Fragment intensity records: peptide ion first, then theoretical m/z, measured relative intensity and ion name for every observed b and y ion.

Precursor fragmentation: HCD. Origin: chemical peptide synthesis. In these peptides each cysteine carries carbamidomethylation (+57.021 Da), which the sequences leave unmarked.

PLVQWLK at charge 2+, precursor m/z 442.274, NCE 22
147.113:1735 y1
211.144:5132 b2
260.197:456 y2
310.213:888 b3
337.205:55 y5^2
393.747:112 y6^2
438.271:654 b4
446.276:847 y3
574.335:1909 y4
624.350:947 b5
673.403:10000 y5
737.434:824 b6
786.487:3977 y6

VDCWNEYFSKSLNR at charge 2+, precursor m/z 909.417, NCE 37
175.119:5850 y1
215.103:2900 b2
289.162:1895 y2
375.133:9253 b3
402.246:2120 y3
489.278:6953 y4
617.373:3381 y5
704.405:7808 y6
851.473:10000 y7
1014.537:9683 y8
1143.579:5386 y9
1257.622:7974 y10
1443.702:2393 y11

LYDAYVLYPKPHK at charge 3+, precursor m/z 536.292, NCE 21
147.113:132 y1
191.116:61 y3^2
277.155:1943 b2
303.690:72 y5^2
381.224:102 y3
385.221:224 y6^2
392.182:417 b3
441.763:49 y7^2
463.219:128 b4
491.298:225 y8^2
572.829:518 y9^2
606.372:530 y5
608.348:975 y10^2
626.282:55 b5
665.861:10000 y11^2
725.350:218 b6
730.882:64 b12^2
747.393:2983 y12^2
769.436:298 y6
838.435:133 b7
882.520:224 y7
981.588:48 y8
1144.651:21 y9

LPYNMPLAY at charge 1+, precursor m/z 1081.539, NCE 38
182.081:825 y1
211.144:10000 b2
253.118:1133 y2
366.202:389 y3
374.207:2344 b3
463.255:1881 y4
488.250:6934 b4
594.296:171 y5
619.291:1083 b5
716.344:234 b6
829.428:60 b7

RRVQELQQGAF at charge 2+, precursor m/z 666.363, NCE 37
166.086:8560 y1
237.123:2646 y2
294.145:454 y3
313.210:879 b2
335.193:4919 b5^2
391.735:2561 b6^2
412.278:564 b3
422.203:908 y4
455.764:7334 b7^2
519.794:6084 b8^2
548.305:10000 b9^2
550.262:287 y5
583.823:3210 b10^2
669.379:2168 b5
782.463:1906 b6
910.522:2101 b7
1038.580:260 b8
1095.602:398 b9
1175.617:423 y10

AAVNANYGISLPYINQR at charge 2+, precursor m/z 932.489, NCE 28
143.081:153 b2
175.119:325 y1
242.150:414 b3
303.178:416 y2
356.193:660 b4
417.220:2045 y3
427.230:936 b5
530.305:711 y4
541.273:671 b6
693.368:341 y5
704.336:1299 b7
761.358:352 b8
790.421:10000 y6
811.918:40 y14^2
861.452:38 y15^2
874.442:620 b9
903.505:2104 y7
961.474:282 b10
990.537:6714 y8
1074.558:247 b11
1103.621:1223 y9
1160.642:5684 y10
1323.706:1837 y11
1437.749:1466 y12
1508.786:522 y13
1622.828:184 y14

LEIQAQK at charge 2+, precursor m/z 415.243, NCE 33
147.113:1759 y1
243.134:3933 b2
474.267:2542 y4
587.351:10000 y5
716.394:5552 y6

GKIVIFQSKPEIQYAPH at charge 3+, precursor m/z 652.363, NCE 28
156.077:10000 y1
186.124:3716 b2
253.130:7900 y2
299.208:2003 b3
324.167:607 y3
398.276:1658 b4
477.738:590 y8^2
487.230:386 y4
511.360:900 b5
585.301:484 y10^2
615.289:712 y5
649.330:367 y11^2
722.865:1028 y12^2
779.407:1692 y13^2
786.487:435 b7
828.941:1611 y14^2
885.483:1168 y15^2
954.468:1348 y8

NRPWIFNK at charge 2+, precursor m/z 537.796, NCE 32
147.113:7520 y1
261.156:6694 y2
261.158:6694 y4^2
271.151:3931 b2
407.722:583 b6^2
408.224:3582 y3
521.308:933 y4
554.283:4661 b4
667.367:10000 b5
804.440:2211 y6
814.436:8428 b6
928.479:4944 b7